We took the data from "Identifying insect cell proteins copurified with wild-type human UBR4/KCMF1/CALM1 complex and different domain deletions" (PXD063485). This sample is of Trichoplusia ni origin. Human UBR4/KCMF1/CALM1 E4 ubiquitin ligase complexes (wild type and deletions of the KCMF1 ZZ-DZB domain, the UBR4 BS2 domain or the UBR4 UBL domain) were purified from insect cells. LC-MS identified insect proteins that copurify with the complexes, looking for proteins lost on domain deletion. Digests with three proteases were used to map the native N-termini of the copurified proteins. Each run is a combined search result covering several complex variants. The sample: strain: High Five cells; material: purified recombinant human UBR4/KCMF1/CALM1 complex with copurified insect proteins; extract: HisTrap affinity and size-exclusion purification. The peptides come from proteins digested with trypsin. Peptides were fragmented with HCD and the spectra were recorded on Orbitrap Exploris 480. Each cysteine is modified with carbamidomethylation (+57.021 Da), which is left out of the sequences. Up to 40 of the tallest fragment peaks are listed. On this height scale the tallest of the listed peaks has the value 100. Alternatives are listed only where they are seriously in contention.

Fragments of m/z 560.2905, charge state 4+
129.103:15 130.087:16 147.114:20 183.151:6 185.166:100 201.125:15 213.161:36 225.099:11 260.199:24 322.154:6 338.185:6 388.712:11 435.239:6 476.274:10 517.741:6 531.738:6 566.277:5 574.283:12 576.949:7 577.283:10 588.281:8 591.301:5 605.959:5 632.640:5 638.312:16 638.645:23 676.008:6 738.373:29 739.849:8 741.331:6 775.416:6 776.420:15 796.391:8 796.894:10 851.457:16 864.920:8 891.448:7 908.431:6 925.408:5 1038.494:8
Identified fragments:
129.103 → y1-H2O
130.087 → y1-NH3
147.114 → y1
185.166 → a2
213.161 → b2
225.099 → SH internal
260.199 → y2
322.154 → PSH internal
338.185 → SHL internal
435.239 → LPSH internal
476.274 → y4
566.277 → PSHLM internal
576.949 → y14^3
577.283 → y14^3 13C
591.301 → y5
605.959 → y15^3
638.312 → y16^3
638.645 → y16^3 13C
676.008 → y17^3
738.373 → y6
739.849 → y12^2
796.391 → y13^2
796.894 → y13^2 13C
851.457 → y7
864.920 → y14^2
908.431 → y15^2
Best hit: LVLPSHLMMNNHIFDSELK (99%)
PTMs: none | Mass error: -0.4 ppm | Intensity explained: 78% | Protein match: Serine/arginine repetitive matrix protein 1-like (LOC113503657, A0A7E5WMZ1) | Position in protein: 493-511 | Precursor neutral mass: 2237.133 Da | Residues the ladder does not order: L1-V2, M8-H12, S16-E17